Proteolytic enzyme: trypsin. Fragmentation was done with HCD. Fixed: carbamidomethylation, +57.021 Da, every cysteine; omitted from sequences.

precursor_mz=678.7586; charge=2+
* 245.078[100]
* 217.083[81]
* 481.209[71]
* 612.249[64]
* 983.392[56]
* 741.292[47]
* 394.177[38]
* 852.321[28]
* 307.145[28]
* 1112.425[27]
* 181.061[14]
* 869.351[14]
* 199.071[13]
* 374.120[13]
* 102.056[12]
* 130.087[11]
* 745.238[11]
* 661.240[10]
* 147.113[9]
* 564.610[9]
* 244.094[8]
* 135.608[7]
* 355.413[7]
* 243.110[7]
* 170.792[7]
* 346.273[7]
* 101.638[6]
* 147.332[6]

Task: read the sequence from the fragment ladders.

The 2+ precursor at m/z 678.7586 corresponds to a neutral mass of 1355.503 Da.

y series from the C-terminal end, starting value H2O + H+ (19.018):
y1 147.113: +128.095 = K
y2 307.145: +160.032 = C(+57.02)
y3 394.177: +87.032 = S
y4 481.209: +87.032 = S
y5 612.249: +131.040 = M
y6 741.292: +129.043 = E
y7 869.351: +128.059 = Q
y8 983.392: +114.041 = N
MH+ exceeds the last y ion by 373.12, corresponding to a gap of unknown composition

b series (read from the N-terminus; start 1.007, a proton):
b2 245.078: +244.071 = perhaps D + E, or M(+15.99) + P (order unknown)
b3 374.120: +129.042 = E

Combined: <gap 244.071>ENQEMSSCK. These steps give only the mass of each gap.

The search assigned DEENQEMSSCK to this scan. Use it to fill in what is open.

The gap of 244.071 is DE, calculated 244.070.
Whole peptide: calculated 1355.497 Da, measured 1355.503.

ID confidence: firm
Labelled peaks:
  147.113 y1
  307.145 y2
  394.177 y3
  481.209 y4
  612.249 y5
  741.292 y6
  869.351 y7
  983.392 y8
  245.078 b2
  374.120 b3
  130.087 y1-NH3
  852.321 y7-NH3
  217.083 a2
  243.110 internal-NQ
  244.094 internal-EN
  102.056 imm E